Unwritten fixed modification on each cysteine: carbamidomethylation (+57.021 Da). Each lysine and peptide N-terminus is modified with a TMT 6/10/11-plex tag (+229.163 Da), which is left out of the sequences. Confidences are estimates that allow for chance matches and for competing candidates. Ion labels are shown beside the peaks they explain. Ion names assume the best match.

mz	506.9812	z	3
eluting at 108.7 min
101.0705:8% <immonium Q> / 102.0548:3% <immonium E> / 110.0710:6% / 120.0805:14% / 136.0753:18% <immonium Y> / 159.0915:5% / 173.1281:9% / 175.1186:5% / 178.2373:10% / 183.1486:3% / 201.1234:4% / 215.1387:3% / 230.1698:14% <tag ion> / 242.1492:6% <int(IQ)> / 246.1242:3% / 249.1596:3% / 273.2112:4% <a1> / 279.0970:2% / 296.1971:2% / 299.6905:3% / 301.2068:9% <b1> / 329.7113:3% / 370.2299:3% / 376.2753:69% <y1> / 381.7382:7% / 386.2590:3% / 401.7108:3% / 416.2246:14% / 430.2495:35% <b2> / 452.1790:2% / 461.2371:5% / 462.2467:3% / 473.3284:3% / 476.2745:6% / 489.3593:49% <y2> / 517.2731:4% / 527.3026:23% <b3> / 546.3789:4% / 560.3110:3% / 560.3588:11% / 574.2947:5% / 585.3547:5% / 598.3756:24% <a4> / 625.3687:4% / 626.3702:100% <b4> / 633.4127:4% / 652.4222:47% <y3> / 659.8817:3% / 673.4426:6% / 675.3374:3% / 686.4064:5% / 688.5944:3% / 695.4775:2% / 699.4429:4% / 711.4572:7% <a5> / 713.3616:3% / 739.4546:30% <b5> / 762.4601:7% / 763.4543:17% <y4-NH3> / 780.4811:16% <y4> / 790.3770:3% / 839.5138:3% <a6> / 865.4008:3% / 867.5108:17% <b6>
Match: AEPVIQYLK
Conf.: high
Other contenders: none
Modified residues: only the fixed ones
Mass error: -0.4 ppm
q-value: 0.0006
Source protein: Albumin domain-containing protein (AFM, A0ABI7XFI2)
Residues: 206-214
Organism: Felis catus
Precursor neutral mass: 1517.922 Da
Order not shown by the fragments: none

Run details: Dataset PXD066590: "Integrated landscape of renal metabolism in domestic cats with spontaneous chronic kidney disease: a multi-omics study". Sampled organism(s): Felis catus. Enzyme: trypsin. For these measurements the instrument was Orbitrap Fusion Lumos.